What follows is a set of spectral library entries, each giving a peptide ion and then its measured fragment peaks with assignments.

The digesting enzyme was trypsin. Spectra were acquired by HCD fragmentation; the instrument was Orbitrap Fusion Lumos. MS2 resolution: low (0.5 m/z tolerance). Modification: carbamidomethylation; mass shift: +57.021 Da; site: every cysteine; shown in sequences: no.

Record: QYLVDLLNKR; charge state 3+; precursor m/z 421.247
175.14 190 y1
185.19 310
201.06 226
213.19 107
215.11 96
246.13 131
247.14 481
248.12 107
264.17 100 a2
265.78 135 y4²⁺
274.12 143 b2-H2O
275.10 100
303.23 135 y2
322.32 567 y5²⁺
328.26 125
365.23 102
379.88 692 y6²⁺
387.28 224 b3-H2O
388.28 171
400.27 146 y3-NH3
415.40 371 precursor-H2O³⁺
417.31 861 y3
418.32 154 y3+i
429.45 740 y7²⁺
436.33 102
472.35 137
486.08 540 y8²⁺
487.18 105
530.37 859 y4
531.40 248 y4+i
601.37 697 b5-H2O
602.32 309 b5-H2O+i
643.49 453 y5
644.47 139 y5+i
672.49 131
714.44 198 b6-H2O
758.51 999 y6
759.47 369 y6+i
857.58 181 y7
858.57 101 y7+i
Posterior probability: 99%

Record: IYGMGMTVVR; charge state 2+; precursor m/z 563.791
169.14 52
175.13 56 y1
197.15 46
201.12 33
204.14 34
228.18 34
249.15 322 a2
250.17 57
268.25 72
269.19 73
277.18 92 b2
295.23 32
296.15 47
332.17 44
333.19 77
334.18 144 b3
351.20 45
404.26 82
431.34 32
432.23 90
463.32 67
464.31 202
465.35 32
474.26 62 y4
521.34 48
546.33 33
547.32 34
605.36 51 y5
662.39 259 y6
663.35 96 y6+i
675.00 35
793.44 109 y7
794.45 39 y7+i
850.47 999 y8
851.45 415 y8+i
852.42 44
925.46 76
926.52 44
1013.55 301 y9
1014.57 182 y9+i
Posterior probability: 99%

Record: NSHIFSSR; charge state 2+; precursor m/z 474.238
174.06 91 a2
175.15 103 y1
185.15 74 b2-NH3
187.16 150
215.17 413
223.18 126
225.10 122
242.22 76
251.19 119
260.19 588
303.17 116
321.20 145 b3-H2O
322.14 153 b3-NH3
328.24 120
339.18 279 b3
349.26 140 y3
373.64 702 y6²⁺
374.29 369
408.43 89
413.44 261
417.35 222 y7²⁺
422.31 123
433.37 131
448.27 133
452.30 109 b4
456.50 205
457.33 178
465.56 395 precursor-H2O²⁺
466.28 129
496.29 999 y4
497.27 259 y4+i
609.38 934 y5
610.35 426 y5+i
619.32 103
703.37 75
705.42 83
734.40 95
746.42 295 y6
747.43 132 y6+i
833.44 77 y7
Posterior probability: 99%